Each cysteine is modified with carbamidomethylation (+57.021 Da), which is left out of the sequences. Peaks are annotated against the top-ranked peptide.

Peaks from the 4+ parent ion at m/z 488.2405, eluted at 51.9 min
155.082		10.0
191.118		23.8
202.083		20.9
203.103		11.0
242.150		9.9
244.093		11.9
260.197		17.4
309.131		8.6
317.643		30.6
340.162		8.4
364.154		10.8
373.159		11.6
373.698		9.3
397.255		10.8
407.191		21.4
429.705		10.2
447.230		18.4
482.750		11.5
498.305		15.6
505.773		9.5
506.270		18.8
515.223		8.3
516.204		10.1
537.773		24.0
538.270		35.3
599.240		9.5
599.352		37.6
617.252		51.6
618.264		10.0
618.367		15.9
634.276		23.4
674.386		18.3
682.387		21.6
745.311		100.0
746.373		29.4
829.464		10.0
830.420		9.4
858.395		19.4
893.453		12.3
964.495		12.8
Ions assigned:
260.20: y2
397.26: y3
498.31: y4
599.35: y5
373.70: y6^2+
893.45: y7
447.23: y7^2+
964.50: y8
482.75: y8^2+
617.25: b5
309.13: b5^2+
745.31: b6
373.16: b6^2+
858.40: b7
429.71: b7^2+
682.39: y6-64
537.77: y9-18^2+
538.27: y9-17^2+
599.24: b5-18
364.15: b6-18^2+
203.10: a2
242.15: int(QL)
244.09: int(DQ)
340.16: int(TTH)
515.22: int(RDDQ)
516.20: int(ERDD)
Top candidate: TERDDQLQAFM[Oxidation]TTHIK (99%)
Formula: C82H132N24O29S
Share of listed intensity explained: 67%
Cleavages seen: 10 of 15
Measured neutral mass: 1948.933 Da

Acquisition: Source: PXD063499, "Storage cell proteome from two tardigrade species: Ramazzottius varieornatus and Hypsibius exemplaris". Organisms in this study: Ramazzottius varieornatus and Hypsibius exemplaris. The sample: material: storage cells; treatment: starved 48 h. The sample was digested using trypsin. Recorded with HCD fragmentation (instrument: Orbitrap Exploris 480).